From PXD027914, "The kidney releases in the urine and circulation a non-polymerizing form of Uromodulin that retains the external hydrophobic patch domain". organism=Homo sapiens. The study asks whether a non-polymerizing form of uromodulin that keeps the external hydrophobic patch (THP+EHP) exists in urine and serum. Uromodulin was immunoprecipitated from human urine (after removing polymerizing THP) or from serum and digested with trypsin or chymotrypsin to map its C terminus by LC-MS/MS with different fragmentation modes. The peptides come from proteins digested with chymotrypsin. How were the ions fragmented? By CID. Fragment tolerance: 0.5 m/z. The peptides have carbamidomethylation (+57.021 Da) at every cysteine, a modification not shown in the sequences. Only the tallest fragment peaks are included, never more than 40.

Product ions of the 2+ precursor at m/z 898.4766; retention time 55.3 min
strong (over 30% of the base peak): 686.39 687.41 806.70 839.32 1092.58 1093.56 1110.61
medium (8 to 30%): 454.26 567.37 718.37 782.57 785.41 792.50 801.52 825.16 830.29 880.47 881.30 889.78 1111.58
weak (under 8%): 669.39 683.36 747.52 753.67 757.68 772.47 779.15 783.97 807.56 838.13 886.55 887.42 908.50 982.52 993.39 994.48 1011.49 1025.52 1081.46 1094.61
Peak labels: 686.39 y6, 785.41 y7, 886.55 y8, 806.70 y15^2, 839.32 b8, 1011.49 b10, 1110.61 b11, 782.57 b15^2, 669.39 y6-NH3, 993.39 b10-H2O, 1092.58 b11-H2O, 889.78 precursor-H2O^2, 687.41 y6 13C, 994.48 b10-H2O 13C, 1093.56 b11-H2O 13C, 1111.58 b11 13C
Candidate: IAPVAEEEATVPNNKIT, probability 90%
PTMs: none
Residues the ladder does not order: I1-A2, P3-E8, P12-K15, I16-T17